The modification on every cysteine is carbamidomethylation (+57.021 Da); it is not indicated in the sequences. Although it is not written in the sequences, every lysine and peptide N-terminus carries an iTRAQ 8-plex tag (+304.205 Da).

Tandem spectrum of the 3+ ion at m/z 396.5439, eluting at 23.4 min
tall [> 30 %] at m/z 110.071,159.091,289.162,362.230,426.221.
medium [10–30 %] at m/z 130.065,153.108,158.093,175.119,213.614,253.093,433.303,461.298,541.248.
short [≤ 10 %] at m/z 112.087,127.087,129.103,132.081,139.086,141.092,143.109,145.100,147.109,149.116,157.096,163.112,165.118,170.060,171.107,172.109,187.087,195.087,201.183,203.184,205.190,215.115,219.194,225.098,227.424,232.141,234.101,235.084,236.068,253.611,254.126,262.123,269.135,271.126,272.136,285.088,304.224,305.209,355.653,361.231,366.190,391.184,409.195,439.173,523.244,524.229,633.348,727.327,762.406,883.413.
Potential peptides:
#1 GVWDHGGR [99%]
Mods: only the fixed ones
Chemical formula: C45[13C]7H78N17[15N]O14
Monoisotopic mass: 1186.6150 Da
Mass error: -4.3 ppm
Cleavages seen: 7 of 7
Neutral mass: 1186.610 Da
Fragment ions:
y1: 175.119
y2: 232.141
y3: 289.162
y4: 426.221
y4²⁺: 213.614
y5: 541.248
y5²⁺: 271.126
y6: 727.327
b1: 362.230
b2: 461.298
b4: 762.406
y1-NH3: 158.093
y2-NH3: 215.115
y3-NH3: 272.136
y4-NH3: 409.195
y5-H2O: 523.244
y5-H2O²⁺: 262.123
y6-NH3²⁺: 355.653
a2: 433.303
internal HG: 195.087
internal DH-CO: 225.098
internal DH: 253.093
internal WDH: 439.173
Imm-H: 110.071
Imm-R-NH3: 112.087
Imm-W: 159.091

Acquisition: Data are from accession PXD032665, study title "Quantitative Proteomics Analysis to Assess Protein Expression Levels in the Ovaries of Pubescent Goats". The sample originates from Capra hircus. Conditions of this sample: strain: Anhui white goat; material: ovary; itraq mix: prepubertal and pubertal ovaries. The proteins were cleaved with trypsin. Tandem mass spectra were obtained on Q Exactive HF.